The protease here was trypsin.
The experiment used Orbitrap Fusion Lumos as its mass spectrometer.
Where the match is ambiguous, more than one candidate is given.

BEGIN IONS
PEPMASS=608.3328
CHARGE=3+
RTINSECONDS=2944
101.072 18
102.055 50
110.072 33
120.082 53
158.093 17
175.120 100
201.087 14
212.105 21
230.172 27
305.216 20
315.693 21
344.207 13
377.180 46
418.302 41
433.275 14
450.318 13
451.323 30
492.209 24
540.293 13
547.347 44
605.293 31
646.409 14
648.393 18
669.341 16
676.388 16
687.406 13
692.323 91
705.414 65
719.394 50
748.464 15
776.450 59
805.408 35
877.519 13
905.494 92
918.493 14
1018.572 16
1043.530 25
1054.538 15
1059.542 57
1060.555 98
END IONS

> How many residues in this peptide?
Its length is 14 residues.

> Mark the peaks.
y1 175.120
y3 377.180
y4 492.209
y5 605.293
y6 692.323
y7 805.408
y8 918.493
b1 418.302
b2 547.347
b3 648.393
b4 705.414
b5 776.450
b6 905.494
b7 1018.572
y1-NH3 158.093
b4-H2O 687.406
internal AE 201.087
Imm-E 102.055
whole tag 305.216

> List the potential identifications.
[+304.2071]-LETGAELLSLDSDR (99%)